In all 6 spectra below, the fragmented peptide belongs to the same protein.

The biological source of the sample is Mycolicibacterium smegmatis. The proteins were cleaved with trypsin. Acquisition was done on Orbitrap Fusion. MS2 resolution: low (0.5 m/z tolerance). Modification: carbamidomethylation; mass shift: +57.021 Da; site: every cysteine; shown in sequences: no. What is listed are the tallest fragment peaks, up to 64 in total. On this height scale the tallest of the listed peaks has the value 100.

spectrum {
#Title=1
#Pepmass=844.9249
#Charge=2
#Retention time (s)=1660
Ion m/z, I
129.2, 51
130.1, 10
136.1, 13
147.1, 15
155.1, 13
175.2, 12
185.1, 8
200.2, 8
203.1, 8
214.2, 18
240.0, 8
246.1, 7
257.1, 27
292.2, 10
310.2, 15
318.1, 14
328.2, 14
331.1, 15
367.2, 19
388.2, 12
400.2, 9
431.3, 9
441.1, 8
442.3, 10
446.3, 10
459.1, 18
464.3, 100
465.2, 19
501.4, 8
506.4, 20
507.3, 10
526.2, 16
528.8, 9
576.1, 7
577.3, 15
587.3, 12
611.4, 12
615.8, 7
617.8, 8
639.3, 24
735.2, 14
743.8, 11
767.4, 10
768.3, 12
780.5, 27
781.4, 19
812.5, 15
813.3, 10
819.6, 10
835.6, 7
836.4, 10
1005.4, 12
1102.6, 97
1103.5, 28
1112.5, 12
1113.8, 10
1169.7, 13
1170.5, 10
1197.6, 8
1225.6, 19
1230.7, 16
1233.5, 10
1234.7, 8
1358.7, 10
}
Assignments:
* 464.3 = y4
* 1102.6 = y11
* 129.2 = y1-H2O
* 1103.5 = y11 isotope
* 367.2 = y3
* 1225.6 = b13
* 465.2 = y4 isotope
* 459.1 = b5
* 1230.7 = y12
* 310.2 = y2
* 147.1 = y1
* 331.1 = b3
* 577.3 = y5
* 136.1 = imm Y
* 1112.5 = b12
* 587.3 = b6
* 388.2 = b4
* 175.2 = a2
* 1005.4 = y10
* 743.8 = y15++
* 292.2 = y2-H2O
* 446.3 = y4-H2O
* 1358.7 = y14
* 431.3 = a5
* 441.1 = b5-H2O
* 185.1 = b2-H2O
* 1197.6 = a13
* 203.1 = b2
* 615.8 = y12++
Possible identities:
- MAQGAKPGEGGQLPGYK | very strong, 99%

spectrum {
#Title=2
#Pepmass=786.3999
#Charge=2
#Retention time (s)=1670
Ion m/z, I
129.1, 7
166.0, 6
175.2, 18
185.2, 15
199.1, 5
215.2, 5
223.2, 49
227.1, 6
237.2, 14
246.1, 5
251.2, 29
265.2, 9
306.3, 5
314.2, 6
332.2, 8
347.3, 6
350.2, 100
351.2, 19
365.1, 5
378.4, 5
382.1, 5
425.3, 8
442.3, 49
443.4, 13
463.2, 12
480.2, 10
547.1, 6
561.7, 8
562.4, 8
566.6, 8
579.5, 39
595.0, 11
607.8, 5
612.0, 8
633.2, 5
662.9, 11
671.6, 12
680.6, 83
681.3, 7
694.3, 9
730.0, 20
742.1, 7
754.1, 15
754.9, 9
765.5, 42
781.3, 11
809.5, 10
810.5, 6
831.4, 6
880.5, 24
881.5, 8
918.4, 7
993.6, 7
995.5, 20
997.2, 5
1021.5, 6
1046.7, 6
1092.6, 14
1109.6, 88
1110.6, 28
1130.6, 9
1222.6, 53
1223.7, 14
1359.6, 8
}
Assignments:
* 350.2 = b3
* 1109.6 = y10
* 680.6 = y12++
* 1222.6 = y11
* 442.3 = y4
* 765.5 = y7
* 579.5 = y5
* 1110.6 = y10 isotope
* 880.5 = y8
* 995.5 = y9
* 730.0 = y13++
* 351.2 = b3 isotope
* 175.2 = y1
* 185.2 = a2
* 1092.6 = y10-NH3
* 1223.7 = y11 isotope
* 443.4 = y4 isotope
* 1130.6 = b10
* 425.3 = y4-NH3
* 332.2 = b3-H2O
* 562.4 = y5-NH3
* 1359.6 = y12
* 881.5 = y8 isotope
* 612.0 = y11++
* 993.6 = b9
Possible identities:
- IVHINDDGEHPGLR | very strong, 99%

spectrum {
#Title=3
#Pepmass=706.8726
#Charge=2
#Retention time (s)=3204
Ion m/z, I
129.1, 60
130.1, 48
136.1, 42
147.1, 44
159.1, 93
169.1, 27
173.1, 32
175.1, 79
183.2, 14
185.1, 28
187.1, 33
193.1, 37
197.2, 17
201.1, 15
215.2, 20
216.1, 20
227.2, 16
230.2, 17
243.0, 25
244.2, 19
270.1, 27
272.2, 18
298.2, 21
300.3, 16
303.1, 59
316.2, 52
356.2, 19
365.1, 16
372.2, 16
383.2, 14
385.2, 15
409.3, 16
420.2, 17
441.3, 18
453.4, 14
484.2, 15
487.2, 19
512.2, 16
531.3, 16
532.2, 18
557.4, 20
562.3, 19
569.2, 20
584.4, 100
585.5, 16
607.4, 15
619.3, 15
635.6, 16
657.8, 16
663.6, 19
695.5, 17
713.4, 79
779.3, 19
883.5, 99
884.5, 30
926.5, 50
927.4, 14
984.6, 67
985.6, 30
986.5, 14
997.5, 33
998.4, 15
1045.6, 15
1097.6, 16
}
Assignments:
* 584.4 = y6
* 883.5 = y9
* 159.1 = a2
* 175.1 = y1
* 713.4 = y7
* 984.6 = y10
* 316.2 = b3
* 926.5 = b9
* 187.1 = b2
* 997.5 = b10
* 884.5 = y9 isotope
* 985.6 = y10 isotope
* 169.1 = b2-H2O
* 298.2 = b3-H2O
* 569.2 = b6-H2O
* 487.2 = y5
* 585.5 = y6 isotope
* 1097.6 = y11
* 998.4 = b10 isotope
* 927.4 = b9 isotope
Possible identities:
- EGELTGIEPAAAVR | very strong, 99%

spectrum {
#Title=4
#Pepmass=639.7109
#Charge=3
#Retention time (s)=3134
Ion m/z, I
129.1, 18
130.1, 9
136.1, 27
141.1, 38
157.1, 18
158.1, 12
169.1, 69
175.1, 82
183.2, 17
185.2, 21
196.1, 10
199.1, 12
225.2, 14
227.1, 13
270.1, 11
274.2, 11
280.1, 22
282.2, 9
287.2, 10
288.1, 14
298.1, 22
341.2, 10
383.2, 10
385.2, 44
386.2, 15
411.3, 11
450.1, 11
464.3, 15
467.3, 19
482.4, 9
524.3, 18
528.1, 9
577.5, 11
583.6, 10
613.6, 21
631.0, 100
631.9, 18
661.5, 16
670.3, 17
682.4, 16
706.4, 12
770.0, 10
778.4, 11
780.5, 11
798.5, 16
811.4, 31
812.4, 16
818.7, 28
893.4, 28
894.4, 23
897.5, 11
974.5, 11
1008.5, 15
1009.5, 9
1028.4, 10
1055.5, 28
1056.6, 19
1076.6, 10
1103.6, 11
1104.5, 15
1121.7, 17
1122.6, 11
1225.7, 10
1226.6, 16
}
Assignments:
* 175.1 = y1
* 169.1 = b2
* 141.1 = a2
* 1055.5 = y9
* 818.7 = y15++
* 613.6 = y11++
* 1056.6 = y9 isotope
* 524.3 = y4
* 157.1 = y1-H2O
* 670.3 = y12++
* 661.5 = y5
* 798.5 = y6
* 780.5 = y6-H2O
* 274.2 = y2
* 897.5 = y7
* 1225.7 = y11
* 770.0 = y14++
* 282.2 = b3
Possible identities:
- APIPSLLAVSAVHHHLVR | very strong, 99%

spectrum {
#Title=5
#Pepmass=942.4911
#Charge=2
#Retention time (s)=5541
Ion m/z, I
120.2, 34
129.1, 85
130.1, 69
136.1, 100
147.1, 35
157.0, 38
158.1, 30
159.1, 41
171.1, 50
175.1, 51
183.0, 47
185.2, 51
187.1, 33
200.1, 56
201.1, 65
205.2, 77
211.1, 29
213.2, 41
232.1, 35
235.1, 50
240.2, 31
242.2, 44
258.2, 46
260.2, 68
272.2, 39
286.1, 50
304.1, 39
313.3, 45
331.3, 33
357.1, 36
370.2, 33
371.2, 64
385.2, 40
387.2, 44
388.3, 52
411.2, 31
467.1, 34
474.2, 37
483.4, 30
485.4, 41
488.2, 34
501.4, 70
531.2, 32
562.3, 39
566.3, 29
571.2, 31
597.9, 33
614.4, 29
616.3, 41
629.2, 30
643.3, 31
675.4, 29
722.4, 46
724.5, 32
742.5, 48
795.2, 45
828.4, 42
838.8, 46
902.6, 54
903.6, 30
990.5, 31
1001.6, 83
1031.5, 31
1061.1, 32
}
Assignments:
* 136.1 = imm Y
* 129.1 = y1-H2O
* 1001.6 = y9
* 205.2 = b2
* 501.4 = y4
* 260.2 = y2
* 902.6 = y8
* 388.3 = y3
* 286.1 = b3-H2O
* 616.3 = y5
* 304.1 = b3
* 147.1 = y1
* 187.1 = b2-H2O
* 903.6 = y8 isotope
* 483.4 = y4-H2O
Possible identities:
- FGVTSDYLVNATDIQIK | very strong, 99%

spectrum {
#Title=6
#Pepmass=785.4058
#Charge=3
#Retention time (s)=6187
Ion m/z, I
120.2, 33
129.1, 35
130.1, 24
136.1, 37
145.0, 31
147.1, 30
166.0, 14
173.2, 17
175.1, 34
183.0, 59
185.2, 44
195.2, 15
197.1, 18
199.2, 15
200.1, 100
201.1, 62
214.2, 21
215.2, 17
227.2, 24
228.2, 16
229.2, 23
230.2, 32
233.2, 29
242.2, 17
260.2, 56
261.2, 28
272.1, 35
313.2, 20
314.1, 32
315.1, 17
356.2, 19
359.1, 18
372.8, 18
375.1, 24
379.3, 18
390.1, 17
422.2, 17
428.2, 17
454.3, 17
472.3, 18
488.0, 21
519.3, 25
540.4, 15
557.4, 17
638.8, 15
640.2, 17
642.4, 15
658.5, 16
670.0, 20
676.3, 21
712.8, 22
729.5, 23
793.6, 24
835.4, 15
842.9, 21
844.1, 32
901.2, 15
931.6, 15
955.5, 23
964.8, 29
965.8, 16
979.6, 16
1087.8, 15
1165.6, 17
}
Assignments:
* 200.1 = b2
* 183.0 = b2-NH3
* 260.2 = y2
* 136.1 = imm Y
* 129.1 = y1-H2O
* 147.1 = y1
* 375.1 = y3
* 729.5 = y7
* 712.8 = y12++
* 842.9 = y14++
* 313.2 = b3
* 242.2 = y2-H2O
* 1165.6 = y10
* 658.5 = y6
* 979.6 = y9
* 931.6 = b9
Possible identities:
- AQLSAAEPYEEWLHAGLLDLK | very strong, 99%

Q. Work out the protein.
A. Ferredoxin-dependent glutamate synthase 1 (MSMEG_3225, A0QXA1).